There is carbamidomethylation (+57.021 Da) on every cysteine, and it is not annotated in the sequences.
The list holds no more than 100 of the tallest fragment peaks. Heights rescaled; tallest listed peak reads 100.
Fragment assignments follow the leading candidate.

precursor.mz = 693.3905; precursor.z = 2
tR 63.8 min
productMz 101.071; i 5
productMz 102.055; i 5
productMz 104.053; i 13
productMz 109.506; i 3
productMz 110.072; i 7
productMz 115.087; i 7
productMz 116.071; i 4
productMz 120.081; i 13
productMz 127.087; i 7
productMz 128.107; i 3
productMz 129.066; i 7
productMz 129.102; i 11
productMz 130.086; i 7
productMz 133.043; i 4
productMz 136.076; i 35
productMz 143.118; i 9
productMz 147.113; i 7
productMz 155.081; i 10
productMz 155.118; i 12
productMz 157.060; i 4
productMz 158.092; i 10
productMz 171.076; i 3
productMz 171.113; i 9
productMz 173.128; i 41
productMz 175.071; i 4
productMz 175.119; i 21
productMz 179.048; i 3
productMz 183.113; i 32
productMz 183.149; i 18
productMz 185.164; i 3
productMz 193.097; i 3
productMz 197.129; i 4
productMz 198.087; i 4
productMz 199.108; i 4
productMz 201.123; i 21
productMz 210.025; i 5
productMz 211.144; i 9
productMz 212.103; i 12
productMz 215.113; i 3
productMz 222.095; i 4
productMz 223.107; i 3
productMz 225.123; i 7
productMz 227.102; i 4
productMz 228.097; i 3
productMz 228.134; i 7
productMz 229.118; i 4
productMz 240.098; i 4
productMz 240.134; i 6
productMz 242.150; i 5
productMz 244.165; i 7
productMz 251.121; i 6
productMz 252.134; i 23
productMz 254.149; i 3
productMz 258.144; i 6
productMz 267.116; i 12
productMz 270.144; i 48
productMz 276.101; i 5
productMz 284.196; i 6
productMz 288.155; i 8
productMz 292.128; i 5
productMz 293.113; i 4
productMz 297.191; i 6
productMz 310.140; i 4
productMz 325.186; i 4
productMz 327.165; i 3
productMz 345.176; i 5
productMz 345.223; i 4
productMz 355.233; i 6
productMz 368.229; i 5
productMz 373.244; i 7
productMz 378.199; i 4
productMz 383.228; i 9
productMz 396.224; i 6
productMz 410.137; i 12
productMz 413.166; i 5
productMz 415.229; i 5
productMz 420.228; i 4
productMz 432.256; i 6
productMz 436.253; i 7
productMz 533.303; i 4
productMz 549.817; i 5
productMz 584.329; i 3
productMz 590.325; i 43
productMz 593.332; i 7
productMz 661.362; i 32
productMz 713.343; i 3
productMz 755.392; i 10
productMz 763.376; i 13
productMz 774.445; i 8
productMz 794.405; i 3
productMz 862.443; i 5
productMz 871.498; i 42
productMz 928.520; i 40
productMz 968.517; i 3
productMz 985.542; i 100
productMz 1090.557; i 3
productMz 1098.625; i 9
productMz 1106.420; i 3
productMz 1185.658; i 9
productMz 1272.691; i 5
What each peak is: y1 +R 175.119 | y3 +GL 345.223 | y4 +S 432.256 | y5 +T 533.303 | y6 +G 590.325 | y7 +A 661.362 | y8 +L 774.445 | y9 +P 871.498 | y9++ 436.253 | y10 +G 928.520 | y11 +G 985.542 | y12 +I 1098.625 | y12++ 549.817 | y13 +S 1185.658 | y13++ 593.332 | y14 +S 1272.691 | b2 +IS 201.123 | b3 +S 288.155 | y1-NH3 158.092 | y4-NH3 415.229 | y11-NH3 968.517 | y13-H2O++ 584.329 | b2-H2O 183.113 | b3-H2O 270.144 | b4-H2O 383.228 | a2 173.128 | AG-CO internal 101.071 | GP-CO internal 127.087 | AG internal 129.066 | IG-CO internal 143.118 | GP internal 155.081 | SS-H2O internal 157.060 | IG internal 171.113 | SS internal 175.071 | PL-CO internal 183.149 | PL internal 211.144 | GGP internal 212.103 | IGG internal 228.134 | SIG-H2O internal 240.134 | LAG internal 242.150 | SIG internal 258.144 | IGGP internal 325.186 | SSIG internal 345.176
Proposed sequence: ISSIGGPLAGTSGLR
P(correct): 99%
Mods: none | Elemental formula: C59H104N18O20 | Calculated mass: 1384.7674 Da | Intensity explained: 64% | Bonds covered: 13 of 14 | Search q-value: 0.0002 | Organism: Brugia malayi | Measured neutral mass: 1384.766 Da

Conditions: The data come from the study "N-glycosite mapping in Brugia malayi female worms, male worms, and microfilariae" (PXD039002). The biological source of the sample is Brugia malayi. The proteins underwent trypsin digestion. The instrument in this experiment was Q Exactive; ions were fragmented by HCD.